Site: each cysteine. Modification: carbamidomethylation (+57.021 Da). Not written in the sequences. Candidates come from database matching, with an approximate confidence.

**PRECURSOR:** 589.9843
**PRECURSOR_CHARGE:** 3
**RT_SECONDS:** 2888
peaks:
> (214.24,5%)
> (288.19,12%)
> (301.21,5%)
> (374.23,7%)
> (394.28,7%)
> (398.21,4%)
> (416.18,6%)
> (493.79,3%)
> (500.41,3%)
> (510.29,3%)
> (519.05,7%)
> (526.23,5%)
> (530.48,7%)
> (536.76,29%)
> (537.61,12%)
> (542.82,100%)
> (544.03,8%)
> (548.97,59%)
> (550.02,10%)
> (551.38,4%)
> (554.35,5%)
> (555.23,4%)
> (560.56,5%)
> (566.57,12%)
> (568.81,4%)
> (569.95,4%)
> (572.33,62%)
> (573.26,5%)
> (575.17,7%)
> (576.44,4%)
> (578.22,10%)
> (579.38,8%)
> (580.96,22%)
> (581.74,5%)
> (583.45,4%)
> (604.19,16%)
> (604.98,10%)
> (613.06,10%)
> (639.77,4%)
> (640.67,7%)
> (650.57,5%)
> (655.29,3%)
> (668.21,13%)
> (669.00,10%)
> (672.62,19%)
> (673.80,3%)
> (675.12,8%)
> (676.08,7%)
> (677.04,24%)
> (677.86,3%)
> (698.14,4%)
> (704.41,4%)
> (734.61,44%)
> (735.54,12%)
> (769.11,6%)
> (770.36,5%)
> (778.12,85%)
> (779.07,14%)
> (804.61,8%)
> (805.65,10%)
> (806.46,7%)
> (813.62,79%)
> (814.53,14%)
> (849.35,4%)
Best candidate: AAASDQQPLVHYLGAAR
Estimated confidence: firm, 99%
Mods: none; Elemental formula: C77H122N24O24; Monoisotopic mass: 1766.9064 Da; Intensity explained: 51%; Bond coverage: 9 of 16; Precursor neutral mass: 1766.931 Da; Order not fixed by the main ion series: L9-L13, G14-R17
Peak annotations: 214.24 -> b3; 301.21 -> b4; 374.23 -> y4; 398.21 -> b5-H2O; 416.18 -> b5; 500.41 -> y9++; 526.23 -> b6-H2O; 542.82 -> y15+++; 548.97 -> y10++; 566.57 -> y16+++; 613.06 -> y11++; 655.29 -> b7-NH3; 677.04 -> y12++; 734.61 -> y13++; 778.12 -> y14++; 804.61 -> y15-H2O++; 813.62 -> y15++

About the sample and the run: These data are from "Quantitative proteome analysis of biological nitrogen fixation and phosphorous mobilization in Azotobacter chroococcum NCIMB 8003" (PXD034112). Sample conditions: organism: Azotobacter chroococcum; strain: NCIMB 8003; material: cells. The digestion used trypsin. Precursors were fragmented using CID; instrument: Orbitrap Fusion. Fragment tolerance: 0.5 m/z.